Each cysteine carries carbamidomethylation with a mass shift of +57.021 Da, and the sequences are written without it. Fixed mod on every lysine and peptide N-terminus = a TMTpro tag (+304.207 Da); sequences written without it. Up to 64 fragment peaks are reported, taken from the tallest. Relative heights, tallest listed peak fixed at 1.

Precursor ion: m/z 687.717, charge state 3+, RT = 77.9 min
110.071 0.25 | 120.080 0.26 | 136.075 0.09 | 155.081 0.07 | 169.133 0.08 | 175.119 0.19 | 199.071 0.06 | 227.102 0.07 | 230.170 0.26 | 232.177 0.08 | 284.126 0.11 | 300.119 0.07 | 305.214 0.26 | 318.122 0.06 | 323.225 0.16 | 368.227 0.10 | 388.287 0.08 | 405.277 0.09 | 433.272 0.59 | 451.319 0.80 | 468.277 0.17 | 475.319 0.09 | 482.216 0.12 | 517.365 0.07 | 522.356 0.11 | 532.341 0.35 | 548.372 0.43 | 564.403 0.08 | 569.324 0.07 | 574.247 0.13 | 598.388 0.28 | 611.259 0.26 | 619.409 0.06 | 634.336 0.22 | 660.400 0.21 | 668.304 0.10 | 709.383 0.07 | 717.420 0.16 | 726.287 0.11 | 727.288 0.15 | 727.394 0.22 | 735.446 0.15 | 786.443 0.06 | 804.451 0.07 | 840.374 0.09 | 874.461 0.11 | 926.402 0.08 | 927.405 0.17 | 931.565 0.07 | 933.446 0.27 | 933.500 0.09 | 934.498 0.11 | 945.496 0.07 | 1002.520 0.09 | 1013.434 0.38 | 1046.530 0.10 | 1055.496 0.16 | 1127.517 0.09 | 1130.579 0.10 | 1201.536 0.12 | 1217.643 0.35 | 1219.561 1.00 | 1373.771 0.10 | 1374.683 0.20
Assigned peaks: 451.319 y1, 598.388 y2, 735.446 y3, 368.227 y3++, 931.565 y5, 468.277 b1, 569.324 b2, 727.394 b4, 874.461 b5, 945.496 b6, 1002.520 b7, 1130.579 b8, 709.383 b4-H2O, 110.071 immonium H, 120.080 immonium F, 136.075 immonium Y, 305.214 intact tag
Likeliest peptide: YTGTFAGQPVHFK 99%
Modified residues: only the fixed ones; Matched intensity: 28%; Bonds covered: 10 of 12; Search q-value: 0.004; Protein's organism: Mus musculus; Precursor neutral mass: 2060.129 Da; Order not fixed by the main ion series: G3-T4, P9-V10
Probably co-isolated: QVQGSEISSIDEFCR, 3+, precursor 687.01. Ions: 175.119 y1, 482.216 y3, 532.341 b2, 611.259 y4, 660.400 b3, 717.420 b4, 726.287 y5, 804.451 b5, 926.402 y7, 933.500 b6, 1013.434 y8

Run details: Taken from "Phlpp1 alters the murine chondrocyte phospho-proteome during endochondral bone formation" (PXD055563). The origin of the sample is Mus musculus. The protease used was trypsin. Instrument used: Orbitrap Fusion Lumos.